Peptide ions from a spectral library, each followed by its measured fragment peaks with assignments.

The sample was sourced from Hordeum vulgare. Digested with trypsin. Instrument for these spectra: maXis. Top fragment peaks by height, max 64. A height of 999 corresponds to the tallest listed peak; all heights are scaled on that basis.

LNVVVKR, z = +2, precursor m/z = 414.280
251.155	81	?
254.154	70	?
257.098	60	?
265.132	97	?
275.129	92	?
282.183	94	?
286.190	140	y2-NH3
291.142	97	?
303.218	156	y2
304.181	88	?
309.160	58	?
313.189	72	int. NVV
321.211	94	?
322.184	132	?
324.160	60	?
327.209	90	b3
329.182	61	?
331.185	73	?
337.183	85	?
340.195	66	?
342.204	60	?
348.172	87	?
350.197	130	?
350.235	62	?
351.174	62	?
357.226	103	?
362.207	63	?
366.185	55	?
368.738	79	?
369.240	90	?
370.202	151	?
381.254	100	?
383.194	114	?
385.257	112	y3-NH3
388.213	104	?
390.209	81	?
395.184	105	?
396.223	87	?
402.285	472	y3
407.276	98	?
410.221	85	?
412.271	67	?
426.239	66	?
431.256	80	?
459.253	99	?
484.330	67	y4-NH3
501.355	999	y4
508.303	137	?
511.340	114	?
512.289	198	?
521.323	60	?
544.339	71	?
555.343	71	?
572.337	80	?
576.292	90	?
582.403	85	?
583.340	77	?
595.372	65	?
600.424	654	y5
609.361	61	?
610.407	79	?
685.397	60	?
714.464	314	y6
725.435	153	?
Conf.: firm, 99%

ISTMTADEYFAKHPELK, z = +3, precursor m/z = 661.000
260.198	241	y2
284.108	92	?
284.162	613	b3-H2O
288.123	95	?
300.154	74	?
302.173	288	b3
312.180	132	y5++
315.131	119	?
319.127	78	?
323.162	94	?
334.142	80	int. TMT
340.187	95	int. PEL
340.715	114	?
346.152	84	?
357.217	184	?
359.144	82	?
371.233	140	y3-H2O
374.223	85	?
385.157	99	?
387.175	145	?
395.188	84	?
403.165	110	?
405.216	97	a4
408.139	77	int. DEY
415.203	186	b4-H2O
417.162	84	int. TADE
421.179	85	int. STMT
433.215	89	b4
439.247	106	?
449.254	91	?
454.230	81	?
456.200	76	?
458.263	115	?
463.203	73	?
466.257	78	?
476.260	83	?
486.294	999	y4
498.242	76	?
512.296	97	?
516.255	122	b5-H2O
534.274	80	?
547.256	79	?
566.815	94	y9++
569.270	115	?
571.346	75	?
588.238	78	?
605.346	207	y5-H2O
606.296	99	?
623.351	509	y5
623.397	105	?
629.308	93	?
638.354	92	?
658.884	234	?
659.333	86	?
659.384	243	?
724.367	88	y12++
751.448	132	y6
757.869	126	?
774.892	307	y13++
822.489	238	y7
840.910	93	?
890.935	102	y15++
934.448	114	y16++
969.560	76	y8
Conf.: firm, 99%